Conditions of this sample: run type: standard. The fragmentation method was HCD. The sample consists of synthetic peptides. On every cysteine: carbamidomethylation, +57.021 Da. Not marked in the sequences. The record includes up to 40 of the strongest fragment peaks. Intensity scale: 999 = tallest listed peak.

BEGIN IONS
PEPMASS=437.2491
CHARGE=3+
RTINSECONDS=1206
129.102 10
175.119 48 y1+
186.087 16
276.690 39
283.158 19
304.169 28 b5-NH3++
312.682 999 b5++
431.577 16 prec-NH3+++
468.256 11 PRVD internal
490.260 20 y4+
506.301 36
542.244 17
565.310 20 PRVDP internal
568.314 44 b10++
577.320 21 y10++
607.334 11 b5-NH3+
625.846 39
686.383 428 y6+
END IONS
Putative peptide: RPRVDPVLSDR - probable
Elemental formula: C55H96N20O17; Calculated mass: 1308.7262 Da; Error: -0.6 ppm; Matched intensity: 90%; Bonds covered: 4 of 10; Measured neutral mass: 1308.725 Da; Residues the ladder does not order: P2-D5, P6-V7, L8-D10